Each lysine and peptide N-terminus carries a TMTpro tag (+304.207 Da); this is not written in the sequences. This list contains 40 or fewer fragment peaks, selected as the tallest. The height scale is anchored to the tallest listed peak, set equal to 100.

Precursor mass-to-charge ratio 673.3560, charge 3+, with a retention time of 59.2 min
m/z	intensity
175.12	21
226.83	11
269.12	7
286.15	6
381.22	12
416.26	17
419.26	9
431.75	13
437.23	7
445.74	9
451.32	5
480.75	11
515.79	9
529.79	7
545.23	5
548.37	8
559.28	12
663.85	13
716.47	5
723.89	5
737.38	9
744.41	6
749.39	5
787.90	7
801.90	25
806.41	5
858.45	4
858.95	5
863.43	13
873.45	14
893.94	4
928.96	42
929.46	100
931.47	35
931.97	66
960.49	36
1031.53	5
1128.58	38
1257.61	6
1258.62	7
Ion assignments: y1 = 175.12, int PGGG = 269.12, y2-NH3 = 286.15, b3++ = 381.22, y3 = 416.26, b1 = 419.26, b4-NH3++ = 437.23, b4++ = 445.74, y9++ = 480.75, b6++ = 529.79, int PGGGFE = 545.23, b10++ = 663.85, b11++ = 737.38, b3-NH3 = 744.41, y6 = 749.39, b12++ = 801.90, y7 = 806.41, b13++ = 858.45, b13++ 13C = 858.95, y8 = 863.43, b4-NH3 = 873.45, y9 = 960.49, y10 = 1031.53, y11 = 1128.58, y12 = 1257.61, y12 13C = 1258.62
ID: NWREPAPGGGFELQR (prob. 0.99)
Elemental formula: C84[13C]7H137N25[15N]2O25
Calculated mass: 2017.0454 Da
Precursor mass error: +0.4 ppm
Bond coverage: 13 of 14
From protein: Zinc ribbon domain-containing protein (Bd3217, Q6MIE4)
Observed mass: 2017.046 Da
Residues whose order the peaks leave open: W2-R3

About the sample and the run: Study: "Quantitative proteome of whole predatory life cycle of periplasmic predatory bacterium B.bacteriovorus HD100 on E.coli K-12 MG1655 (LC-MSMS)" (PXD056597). In terms of species, the sample is from Bdellovibrio bacteriovorus HD100. Experimental condition: strain: HD100 and K-12 MG1655; material: cell pellet; genotype: wild type; medium: Ca/HEPES buffer. Enzyme used for proteolysis: trypsin. Spectrometer: Orbitrap Fusion Lumos.